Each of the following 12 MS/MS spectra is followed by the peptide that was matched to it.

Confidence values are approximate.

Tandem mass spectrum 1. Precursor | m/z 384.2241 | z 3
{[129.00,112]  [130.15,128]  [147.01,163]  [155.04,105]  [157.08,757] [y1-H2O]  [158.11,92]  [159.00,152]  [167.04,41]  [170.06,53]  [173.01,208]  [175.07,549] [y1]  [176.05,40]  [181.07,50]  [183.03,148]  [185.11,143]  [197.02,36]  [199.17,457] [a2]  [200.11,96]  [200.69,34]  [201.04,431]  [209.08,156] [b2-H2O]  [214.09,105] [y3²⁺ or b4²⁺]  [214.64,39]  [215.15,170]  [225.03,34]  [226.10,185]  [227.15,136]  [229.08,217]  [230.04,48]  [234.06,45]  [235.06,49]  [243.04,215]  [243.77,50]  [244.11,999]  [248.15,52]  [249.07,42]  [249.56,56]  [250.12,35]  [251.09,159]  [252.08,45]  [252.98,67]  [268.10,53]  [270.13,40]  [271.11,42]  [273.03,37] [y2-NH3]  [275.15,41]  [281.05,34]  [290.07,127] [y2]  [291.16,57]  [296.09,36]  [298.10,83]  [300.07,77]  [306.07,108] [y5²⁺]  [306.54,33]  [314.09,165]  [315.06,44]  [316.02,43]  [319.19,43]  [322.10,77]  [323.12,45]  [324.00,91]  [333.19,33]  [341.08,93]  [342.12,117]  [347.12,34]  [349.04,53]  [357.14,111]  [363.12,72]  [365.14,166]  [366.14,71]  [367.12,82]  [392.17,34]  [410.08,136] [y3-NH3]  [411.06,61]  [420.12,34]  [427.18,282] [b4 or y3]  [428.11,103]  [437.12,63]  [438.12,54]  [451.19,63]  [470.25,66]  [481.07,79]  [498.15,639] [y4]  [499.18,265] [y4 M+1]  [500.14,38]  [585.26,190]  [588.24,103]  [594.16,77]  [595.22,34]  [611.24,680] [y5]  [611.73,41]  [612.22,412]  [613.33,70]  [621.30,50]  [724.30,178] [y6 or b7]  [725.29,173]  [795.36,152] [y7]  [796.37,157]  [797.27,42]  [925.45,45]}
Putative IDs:
1) LLEAILAHDR (confident, 99%)
Cleavages seen: 5 of 9 | Source protein: Gas vesicle synthesis GvpLGvpF (Tery_2340, Q112L4)

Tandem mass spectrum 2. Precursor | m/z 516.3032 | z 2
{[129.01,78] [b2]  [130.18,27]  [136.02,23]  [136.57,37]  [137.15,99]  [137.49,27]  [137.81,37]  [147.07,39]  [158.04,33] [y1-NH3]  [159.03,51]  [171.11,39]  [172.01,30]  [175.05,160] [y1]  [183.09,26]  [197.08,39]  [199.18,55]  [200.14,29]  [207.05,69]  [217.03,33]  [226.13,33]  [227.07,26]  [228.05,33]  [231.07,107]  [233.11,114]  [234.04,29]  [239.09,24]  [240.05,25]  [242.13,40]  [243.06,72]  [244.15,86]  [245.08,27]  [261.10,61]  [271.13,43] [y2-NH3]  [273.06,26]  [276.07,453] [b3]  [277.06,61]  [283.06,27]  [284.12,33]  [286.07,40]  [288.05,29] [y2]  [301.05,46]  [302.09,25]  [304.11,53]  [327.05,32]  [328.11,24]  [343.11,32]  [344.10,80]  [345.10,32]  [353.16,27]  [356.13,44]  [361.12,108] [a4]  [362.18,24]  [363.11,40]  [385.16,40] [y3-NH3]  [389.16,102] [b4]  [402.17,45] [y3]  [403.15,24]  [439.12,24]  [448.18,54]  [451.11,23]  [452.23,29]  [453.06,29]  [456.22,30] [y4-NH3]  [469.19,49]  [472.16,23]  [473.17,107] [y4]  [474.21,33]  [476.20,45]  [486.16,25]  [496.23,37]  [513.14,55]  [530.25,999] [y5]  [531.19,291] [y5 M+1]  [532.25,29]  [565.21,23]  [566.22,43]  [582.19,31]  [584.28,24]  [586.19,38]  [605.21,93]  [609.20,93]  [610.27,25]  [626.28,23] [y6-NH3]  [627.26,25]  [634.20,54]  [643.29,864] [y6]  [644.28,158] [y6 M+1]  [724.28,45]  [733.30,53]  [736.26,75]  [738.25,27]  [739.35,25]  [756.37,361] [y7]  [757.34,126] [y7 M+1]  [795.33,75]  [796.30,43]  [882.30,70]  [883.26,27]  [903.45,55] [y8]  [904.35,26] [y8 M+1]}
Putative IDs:
1) GAFLIGANLR (confident, 99%)
Cleavages seen: 8 of 9 | Source protein: Pentapeptide repeat (Tery_4112, Q10XA4)

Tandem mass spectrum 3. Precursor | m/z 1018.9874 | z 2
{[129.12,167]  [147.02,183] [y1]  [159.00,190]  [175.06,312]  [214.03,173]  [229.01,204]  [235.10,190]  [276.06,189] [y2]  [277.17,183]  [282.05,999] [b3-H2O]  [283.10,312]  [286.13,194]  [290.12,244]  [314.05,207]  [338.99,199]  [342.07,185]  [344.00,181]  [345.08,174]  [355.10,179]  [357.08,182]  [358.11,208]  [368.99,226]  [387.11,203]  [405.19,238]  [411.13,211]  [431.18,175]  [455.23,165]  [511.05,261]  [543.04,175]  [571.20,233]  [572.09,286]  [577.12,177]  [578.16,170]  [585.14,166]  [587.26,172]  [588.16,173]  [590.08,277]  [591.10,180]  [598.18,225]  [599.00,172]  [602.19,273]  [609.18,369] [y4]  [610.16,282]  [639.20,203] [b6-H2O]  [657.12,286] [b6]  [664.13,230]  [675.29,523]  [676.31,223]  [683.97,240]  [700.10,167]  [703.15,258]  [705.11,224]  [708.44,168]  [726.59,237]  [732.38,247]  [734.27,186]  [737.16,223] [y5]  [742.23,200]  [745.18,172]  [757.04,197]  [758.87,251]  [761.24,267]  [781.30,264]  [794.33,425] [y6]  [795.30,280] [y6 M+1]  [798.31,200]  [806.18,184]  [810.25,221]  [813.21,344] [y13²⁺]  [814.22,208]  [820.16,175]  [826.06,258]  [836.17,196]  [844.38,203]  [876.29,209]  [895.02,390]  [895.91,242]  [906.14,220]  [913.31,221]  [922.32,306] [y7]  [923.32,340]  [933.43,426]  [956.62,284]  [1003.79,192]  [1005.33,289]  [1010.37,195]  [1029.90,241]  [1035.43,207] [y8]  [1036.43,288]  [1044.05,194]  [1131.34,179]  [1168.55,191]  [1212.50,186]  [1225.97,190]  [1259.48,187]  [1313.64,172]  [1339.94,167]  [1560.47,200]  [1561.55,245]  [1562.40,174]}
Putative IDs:
1) VSILPM(+15.99)DDDIQGQWFEK (confident, 99%)
Cleavages seen: 9 of 16 | Source protein: Pentapeptide repeat (Tery_0271, Q119S0)

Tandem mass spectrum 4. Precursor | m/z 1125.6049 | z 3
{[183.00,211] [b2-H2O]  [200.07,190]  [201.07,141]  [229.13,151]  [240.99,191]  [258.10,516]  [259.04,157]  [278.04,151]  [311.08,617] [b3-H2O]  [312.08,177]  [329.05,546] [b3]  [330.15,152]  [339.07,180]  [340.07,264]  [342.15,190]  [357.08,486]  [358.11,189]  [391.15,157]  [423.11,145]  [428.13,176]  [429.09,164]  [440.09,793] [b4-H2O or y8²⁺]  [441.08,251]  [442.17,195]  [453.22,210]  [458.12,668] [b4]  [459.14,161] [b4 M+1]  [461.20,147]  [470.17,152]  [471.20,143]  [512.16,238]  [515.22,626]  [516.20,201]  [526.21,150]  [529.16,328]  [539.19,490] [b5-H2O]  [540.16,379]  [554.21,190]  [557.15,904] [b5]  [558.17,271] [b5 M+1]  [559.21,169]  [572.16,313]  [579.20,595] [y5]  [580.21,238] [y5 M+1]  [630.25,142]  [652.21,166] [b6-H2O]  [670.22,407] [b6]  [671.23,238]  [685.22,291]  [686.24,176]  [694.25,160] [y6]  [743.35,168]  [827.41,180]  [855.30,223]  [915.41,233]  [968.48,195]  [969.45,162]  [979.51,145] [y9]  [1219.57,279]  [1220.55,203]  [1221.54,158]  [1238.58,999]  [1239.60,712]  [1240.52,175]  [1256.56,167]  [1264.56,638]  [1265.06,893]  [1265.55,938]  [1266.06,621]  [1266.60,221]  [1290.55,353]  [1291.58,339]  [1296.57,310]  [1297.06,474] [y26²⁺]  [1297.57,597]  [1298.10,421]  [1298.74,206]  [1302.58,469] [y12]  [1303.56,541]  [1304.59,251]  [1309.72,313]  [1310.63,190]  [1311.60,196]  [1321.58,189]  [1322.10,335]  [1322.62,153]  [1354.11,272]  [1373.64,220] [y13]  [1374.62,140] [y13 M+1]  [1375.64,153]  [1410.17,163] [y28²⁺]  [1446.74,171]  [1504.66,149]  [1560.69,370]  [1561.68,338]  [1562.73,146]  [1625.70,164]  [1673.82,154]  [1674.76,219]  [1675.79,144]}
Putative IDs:
1) EAQEVILPSTTGQLGILGGHAPLLTALDTGVM(+15.99)R (fairly confident, 90%)
Cleavages seen: 10 of 32 | Source protein: ATP synthase epsilon chain (atpC, Q10Z37)

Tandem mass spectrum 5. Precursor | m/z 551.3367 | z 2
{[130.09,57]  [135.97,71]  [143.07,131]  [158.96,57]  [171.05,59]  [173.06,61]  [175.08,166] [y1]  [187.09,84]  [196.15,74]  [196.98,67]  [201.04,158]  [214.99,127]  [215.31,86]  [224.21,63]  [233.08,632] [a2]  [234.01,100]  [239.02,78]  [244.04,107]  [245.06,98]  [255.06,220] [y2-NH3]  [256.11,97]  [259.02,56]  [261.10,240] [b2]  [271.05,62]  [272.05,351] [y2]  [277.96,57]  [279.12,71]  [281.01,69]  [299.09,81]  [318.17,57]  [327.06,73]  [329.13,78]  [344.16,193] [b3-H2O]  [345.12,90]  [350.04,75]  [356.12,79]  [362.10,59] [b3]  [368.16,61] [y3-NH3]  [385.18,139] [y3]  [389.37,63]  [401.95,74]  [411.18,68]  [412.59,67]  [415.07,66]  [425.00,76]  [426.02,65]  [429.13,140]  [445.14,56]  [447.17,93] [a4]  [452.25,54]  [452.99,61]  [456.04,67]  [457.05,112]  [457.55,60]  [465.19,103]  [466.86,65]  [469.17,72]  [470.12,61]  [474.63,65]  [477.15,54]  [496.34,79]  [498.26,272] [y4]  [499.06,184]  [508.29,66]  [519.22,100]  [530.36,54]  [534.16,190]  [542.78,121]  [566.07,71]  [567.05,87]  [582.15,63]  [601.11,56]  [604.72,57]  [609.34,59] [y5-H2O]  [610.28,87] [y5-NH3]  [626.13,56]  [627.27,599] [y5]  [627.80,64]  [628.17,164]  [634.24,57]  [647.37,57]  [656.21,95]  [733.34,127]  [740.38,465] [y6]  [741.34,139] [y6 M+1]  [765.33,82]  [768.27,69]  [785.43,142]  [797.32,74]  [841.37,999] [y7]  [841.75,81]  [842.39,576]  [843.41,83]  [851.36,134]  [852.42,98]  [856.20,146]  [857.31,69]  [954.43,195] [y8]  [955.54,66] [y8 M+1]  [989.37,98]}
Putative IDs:
1) FLTLEILPR (confident, 99%)
Cleavages seen: 8 of 8 | Source protein: Glycosyl transferase, group 1 (Tery_0146, Q11A33)

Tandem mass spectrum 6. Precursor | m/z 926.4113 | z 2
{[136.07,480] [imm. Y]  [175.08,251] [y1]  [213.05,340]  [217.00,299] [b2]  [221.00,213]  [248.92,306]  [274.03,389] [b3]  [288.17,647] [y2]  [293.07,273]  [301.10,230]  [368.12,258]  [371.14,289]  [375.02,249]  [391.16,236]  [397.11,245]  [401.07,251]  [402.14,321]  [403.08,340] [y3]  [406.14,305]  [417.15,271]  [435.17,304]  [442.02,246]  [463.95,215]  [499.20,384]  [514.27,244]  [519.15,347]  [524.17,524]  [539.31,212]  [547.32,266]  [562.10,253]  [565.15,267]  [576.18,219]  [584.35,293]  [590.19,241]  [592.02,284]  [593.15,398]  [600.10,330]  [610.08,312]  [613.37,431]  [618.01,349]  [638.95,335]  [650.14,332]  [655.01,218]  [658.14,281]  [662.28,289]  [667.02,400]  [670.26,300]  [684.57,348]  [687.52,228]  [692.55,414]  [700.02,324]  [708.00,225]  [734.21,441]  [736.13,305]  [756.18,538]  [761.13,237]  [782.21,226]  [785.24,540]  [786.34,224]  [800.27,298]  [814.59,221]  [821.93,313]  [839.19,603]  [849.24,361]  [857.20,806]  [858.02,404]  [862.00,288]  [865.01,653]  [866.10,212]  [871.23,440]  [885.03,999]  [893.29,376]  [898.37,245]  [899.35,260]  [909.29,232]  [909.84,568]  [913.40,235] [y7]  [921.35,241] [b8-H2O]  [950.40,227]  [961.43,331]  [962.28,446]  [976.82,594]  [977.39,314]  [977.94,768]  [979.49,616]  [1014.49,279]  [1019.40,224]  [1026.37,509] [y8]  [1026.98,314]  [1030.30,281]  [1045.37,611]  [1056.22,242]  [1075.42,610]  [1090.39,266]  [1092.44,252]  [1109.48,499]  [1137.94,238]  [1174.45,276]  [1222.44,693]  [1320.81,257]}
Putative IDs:
1) SEGYELFLDM(+15.99)M(+15.99)TDIR (fairly confident, 90%)
Cleavages seen: 7 of 14 | Source protein: Protein translocase subunit SecA (secA, Q10VW7)

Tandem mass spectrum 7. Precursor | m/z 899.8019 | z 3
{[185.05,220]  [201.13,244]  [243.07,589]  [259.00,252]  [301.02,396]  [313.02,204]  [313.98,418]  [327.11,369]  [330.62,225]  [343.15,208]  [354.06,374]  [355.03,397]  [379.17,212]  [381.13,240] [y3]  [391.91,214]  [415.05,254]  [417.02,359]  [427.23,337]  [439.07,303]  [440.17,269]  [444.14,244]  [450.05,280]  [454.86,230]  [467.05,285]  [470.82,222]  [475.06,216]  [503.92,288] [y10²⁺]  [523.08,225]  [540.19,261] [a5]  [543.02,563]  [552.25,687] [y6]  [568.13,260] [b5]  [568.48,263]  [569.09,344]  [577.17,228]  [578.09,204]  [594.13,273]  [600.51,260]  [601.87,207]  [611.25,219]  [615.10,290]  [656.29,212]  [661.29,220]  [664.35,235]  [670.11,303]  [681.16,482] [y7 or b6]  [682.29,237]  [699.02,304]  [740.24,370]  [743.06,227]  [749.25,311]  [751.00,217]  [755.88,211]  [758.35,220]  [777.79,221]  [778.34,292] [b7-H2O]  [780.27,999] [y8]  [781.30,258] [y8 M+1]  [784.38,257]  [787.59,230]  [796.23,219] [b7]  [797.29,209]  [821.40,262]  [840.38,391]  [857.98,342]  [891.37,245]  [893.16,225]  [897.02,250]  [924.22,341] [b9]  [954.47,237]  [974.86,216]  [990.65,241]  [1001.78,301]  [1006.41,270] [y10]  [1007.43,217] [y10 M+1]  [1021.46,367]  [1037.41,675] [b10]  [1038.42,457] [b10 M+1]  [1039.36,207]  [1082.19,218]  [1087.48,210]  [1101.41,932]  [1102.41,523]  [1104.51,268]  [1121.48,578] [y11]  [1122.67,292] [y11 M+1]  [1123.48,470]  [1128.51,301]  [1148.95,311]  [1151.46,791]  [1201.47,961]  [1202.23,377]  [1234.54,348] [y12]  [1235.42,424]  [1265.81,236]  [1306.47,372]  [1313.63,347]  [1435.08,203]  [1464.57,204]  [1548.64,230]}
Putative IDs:
1) MEGHLLDAGLINQALDLIVEGGGSFK (confident, 99%)
Cleavages seen: 10 of 25 | Source protein: ornithine cyclodeaminase (Tery_4659, Q10VU6)

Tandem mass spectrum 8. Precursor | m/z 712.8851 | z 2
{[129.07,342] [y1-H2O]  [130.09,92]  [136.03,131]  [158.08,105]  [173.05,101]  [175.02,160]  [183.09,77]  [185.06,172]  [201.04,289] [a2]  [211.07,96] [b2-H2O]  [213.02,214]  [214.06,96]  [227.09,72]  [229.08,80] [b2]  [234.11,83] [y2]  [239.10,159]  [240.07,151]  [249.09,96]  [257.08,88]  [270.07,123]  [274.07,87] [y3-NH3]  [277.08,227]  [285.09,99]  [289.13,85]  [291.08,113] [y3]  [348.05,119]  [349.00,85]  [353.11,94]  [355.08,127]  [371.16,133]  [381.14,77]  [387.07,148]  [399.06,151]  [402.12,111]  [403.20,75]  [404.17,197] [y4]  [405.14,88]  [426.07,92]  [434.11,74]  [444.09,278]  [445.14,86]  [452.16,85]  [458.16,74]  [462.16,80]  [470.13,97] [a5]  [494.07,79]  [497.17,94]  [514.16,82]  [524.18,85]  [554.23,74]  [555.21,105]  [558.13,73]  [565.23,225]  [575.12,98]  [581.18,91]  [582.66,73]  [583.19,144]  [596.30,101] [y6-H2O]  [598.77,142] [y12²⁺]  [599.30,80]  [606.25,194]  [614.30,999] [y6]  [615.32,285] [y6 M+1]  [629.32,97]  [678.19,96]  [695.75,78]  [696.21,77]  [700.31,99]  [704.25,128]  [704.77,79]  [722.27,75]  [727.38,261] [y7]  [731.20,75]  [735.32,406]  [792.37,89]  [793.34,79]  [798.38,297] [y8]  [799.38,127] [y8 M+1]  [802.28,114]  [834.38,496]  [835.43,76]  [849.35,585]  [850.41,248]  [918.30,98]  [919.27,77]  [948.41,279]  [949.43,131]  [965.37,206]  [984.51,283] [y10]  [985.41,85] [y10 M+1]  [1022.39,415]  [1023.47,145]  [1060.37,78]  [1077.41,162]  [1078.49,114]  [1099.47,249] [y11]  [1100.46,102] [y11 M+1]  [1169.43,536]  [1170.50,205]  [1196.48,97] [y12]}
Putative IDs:
1) LDPDGEALPLLGSK (confident, 99%)
Cleavages seen: 9 of 13 | Source protein: Aminotransferase (Tery_1023, Q117C5)

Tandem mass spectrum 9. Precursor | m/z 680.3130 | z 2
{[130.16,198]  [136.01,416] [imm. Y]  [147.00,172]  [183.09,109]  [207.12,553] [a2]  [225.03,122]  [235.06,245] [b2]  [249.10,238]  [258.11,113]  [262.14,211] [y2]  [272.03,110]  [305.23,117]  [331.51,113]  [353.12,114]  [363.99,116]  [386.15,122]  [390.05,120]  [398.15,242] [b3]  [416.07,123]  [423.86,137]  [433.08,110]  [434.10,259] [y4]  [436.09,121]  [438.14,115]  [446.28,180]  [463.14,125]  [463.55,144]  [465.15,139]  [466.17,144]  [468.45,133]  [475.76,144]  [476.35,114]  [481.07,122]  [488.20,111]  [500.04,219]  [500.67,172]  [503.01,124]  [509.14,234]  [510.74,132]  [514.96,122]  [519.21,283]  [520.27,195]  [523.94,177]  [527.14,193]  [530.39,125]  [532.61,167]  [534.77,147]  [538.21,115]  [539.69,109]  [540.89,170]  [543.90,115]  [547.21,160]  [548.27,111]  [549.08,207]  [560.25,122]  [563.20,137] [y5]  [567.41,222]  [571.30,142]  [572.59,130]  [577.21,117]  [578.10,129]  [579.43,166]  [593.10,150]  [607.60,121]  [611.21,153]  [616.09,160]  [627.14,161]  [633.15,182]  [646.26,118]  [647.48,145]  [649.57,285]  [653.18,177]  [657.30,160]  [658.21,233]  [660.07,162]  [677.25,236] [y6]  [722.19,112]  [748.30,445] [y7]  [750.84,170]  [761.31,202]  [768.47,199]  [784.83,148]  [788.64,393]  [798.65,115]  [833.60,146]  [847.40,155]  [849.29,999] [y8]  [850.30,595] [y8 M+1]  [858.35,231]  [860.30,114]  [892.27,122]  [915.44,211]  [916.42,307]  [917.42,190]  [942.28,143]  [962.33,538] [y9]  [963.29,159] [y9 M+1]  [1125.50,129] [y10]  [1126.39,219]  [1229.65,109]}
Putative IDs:
1) AYYLTANEGDSR (confident, 99%)
Cleavages seen: 8 of 11 | Source protein: Hemolysin-type calcium-binding region (Tery_3467, Q10YW6)

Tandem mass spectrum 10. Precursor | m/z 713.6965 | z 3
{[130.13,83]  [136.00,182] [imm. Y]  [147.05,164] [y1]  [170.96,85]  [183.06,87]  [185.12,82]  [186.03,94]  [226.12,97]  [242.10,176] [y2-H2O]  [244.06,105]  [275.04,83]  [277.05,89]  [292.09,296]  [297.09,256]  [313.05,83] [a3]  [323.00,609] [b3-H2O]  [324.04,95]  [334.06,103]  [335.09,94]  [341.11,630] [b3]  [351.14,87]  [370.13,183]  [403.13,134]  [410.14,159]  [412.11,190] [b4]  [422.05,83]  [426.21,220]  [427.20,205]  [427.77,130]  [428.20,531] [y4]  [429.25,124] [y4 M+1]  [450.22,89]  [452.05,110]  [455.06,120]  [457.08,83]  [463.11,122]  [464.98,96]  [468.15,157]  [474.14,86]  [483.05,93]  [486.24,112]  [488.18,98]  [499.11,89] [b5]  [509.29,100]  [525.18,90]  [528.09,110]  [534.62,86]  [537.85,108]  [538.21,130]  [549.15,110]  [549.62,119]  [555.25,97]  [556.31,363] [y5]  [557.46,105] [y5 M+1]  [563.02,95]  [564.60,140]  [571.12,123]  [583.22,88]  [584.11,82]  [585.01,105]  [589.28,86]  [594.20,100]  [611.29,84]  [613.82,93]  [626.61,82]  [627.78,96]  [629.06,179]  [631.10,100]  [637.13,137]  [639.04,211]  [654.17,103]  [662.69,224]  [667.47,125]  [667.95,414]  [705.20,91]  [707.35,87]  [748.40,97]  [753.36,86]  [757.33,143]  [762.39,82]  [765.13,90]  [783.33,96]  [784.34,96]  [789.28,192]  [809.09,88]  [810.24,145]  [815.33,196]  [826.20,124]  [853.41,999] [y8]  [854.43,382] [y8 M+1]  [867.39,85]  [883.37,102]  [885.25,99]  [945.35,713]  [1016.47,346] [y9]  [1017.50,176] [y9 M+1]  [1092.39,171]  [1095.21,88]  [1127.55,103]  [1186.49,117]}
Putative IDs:
1) (-17.03)-QTQASGFEYQYPTVKPALK (confident, 99%)
Cleavages seen: 8 of 18 | Source protein: NAD-dependent epimerase/dehydratase (Tery_3948, Q10XP8)

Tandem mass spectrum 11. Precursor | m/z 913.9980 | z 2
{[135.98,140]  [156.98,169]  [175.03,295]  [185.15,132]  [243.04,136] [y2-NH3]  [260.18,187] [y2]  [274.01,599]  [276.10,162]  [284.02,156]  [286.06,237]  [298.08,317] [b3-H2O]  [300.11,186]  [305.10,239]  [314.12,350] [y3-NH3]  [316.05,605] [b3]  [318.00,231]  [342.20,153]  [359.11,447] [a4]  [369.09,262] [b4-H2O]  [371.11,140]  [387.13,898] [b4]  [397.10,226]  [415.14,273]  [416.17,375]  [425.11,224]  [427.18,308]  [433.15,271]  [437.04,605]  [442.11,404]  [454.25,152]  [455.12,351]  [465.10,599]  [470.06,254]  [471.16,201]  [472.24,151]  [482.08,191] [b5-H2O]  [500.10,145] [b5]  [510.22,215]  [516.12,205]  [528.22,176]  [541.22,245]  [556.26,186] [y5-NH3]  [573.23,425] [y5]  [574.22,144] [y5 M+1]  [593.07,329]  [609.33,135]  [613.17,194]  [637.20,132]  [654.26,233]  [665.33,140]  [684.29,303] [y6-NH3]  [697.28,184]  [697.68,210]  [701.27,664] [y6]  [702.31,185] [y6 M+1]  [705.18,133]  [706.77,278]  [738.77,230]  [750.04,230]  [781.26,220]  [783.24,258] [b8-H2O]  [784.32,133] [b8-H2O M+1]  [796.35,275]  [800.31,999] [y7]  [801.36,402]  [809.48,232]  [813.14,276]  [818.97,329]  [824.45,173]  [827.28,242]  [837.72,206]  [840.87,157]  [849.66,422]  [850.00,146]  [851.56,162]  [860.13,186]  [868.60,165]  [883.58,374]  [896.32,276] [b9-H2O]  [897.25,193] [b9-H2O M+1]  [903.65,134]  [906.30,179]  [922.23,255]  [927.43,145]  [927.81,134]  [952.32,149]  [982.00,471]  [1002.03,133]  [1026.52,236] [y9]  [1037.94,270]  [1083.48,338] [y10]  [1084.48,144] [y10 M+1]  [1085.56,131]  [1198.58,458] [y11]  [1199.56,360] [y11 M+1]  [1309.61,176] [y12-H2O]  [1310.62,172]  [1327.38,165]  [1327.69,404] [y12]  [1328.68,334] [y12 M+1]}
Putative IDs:
1) ISDAIEDGLIVQNQAIK (confident, 99%)
Cleavages seen: 10 of 16 | Source protein: 2,3-bisphosphoglycerate-independent phosphoglycerate mutase (gpmI, Q117D6)

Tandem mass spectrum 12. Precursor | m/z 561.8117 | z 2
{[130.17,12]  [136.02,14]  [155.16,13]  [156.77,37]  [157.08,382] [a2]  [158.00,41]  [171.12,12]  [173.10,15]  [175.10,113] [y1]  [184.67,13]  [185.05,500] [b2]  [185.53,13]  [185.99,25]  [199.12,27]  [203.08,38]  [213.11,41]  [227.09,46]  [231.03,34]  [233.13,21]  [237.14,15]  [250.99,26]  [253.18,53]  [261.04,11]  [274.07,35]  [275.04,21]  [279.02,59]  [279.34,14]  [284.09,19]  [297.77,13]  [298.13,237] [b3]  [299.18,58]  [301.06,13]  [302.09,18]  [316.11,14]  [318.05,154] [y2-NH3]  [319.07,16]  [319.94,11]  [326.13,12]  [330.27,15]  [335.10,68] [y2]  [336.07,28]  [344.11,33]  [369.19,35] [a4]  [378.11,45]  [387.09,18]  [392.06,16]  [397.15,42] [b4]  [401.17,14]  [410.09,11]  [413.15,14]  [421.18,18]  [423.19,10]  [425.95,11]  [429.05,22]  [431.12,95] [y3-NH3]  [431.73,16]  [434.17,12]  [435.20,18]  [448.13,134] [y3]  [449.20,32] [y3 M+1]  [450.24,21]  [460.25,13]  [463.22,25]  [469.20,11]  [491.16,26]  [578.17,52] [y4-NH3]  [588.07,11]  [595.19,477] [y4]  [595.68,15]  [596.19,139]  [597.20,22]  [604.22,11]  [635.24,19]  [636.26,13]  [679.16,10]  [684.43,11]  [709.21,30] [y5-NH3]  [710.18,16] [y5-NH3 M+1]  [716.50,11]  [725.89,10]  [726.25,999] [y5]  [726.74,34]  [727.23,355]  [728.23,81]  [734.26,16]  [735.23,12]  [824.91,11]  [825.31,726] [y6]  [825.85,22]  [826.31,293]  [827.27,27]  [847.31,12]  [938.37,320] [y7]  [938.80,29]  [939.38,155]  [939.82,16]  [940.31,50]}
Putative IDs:
1) ALLVMFIC(+57.02)R (confident, 99%)
Cleavages seen: 7 of 8 | Source protein: Redoxin (Tery_3842, Q10XZ0)

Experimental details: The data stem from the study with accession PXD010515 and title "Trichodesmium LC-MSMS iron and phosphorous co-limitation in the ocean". Sample origin: Trichodesmium erythraeum IMS101. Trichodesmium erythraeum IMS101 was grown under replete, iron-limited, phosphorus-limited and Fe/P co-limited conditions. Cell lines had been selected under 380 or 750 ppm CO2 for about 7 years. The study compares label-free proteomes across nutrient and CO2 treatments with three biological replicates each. Proteolysis was carried out with trypsin. Measurements were performed with Orbitrap Fusion as the instrument. The fragment scans are low resolution (about ±0.5 m/z).